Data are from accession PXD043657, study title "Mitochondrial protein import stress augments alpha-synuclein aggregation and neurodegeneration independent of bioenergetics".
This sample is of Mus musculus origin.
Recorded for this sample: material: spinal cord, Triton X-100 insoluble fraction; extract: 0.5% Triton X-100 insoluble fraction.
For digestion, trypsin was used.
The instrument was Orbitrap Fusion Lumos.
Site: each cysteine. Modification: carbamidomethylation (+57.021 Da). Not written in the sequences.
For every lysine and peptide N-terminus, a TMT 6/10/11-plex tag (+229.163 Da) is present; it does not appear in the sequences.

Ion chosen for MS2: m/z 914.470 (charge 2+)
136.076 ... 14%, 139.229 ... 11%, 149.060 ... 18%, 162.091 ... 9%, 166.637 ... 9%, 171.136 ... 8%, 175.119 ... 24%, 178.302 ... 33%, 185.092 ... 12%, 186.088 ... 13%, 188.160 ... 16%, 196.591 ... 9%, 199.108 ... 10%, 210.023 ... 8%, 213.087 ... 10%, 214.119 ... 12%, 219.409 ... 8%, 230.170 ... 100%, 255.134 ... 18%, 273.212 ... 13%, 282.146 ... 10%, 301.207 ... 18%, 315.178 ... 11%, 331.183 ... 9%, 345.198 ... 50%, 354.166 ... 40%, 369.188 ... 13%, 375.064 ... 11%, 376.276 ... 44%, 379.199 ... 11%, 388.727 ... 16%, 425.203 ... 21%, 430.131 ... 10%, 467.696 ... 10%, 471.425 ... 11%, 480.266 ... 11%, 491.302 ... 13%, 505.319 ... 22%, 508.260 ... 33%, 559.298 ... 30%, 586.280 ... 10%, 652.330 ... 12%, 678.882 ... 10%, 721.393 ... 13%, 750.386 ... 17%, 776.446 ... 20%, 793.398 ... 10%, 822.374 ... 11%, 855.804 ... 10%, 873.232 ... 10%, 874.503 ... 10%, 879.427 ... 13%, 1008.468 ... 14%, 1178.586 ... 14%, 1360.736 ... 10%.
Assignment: DYIEEEVTDEK
Confidence in the match: 0.99
PTMs: only the fixed ones; Chemical formula: C74[13C]8H128N14[15N]2O30; Monoisotopic mass: 1826.9191 Da; Share of listed intensity explained: 37%; Bond coverage: 8 of 10; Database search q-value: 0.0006; Organism: Mus musculus; Neutral mass: 1826.925 Da; Residues whose order the peaks leave open: I3-E4, T8-D9
Ion assignments: 136.076 immonium Y, 230.170 whole tag, 345.198 b1, 376.276 y1, 480.266 a2, 505.319 y2, 508.260 b2, 652.330 y9-NH3(2+), 721.393 y4, 750.386 b4, 879.427 b5, 1008.468 b6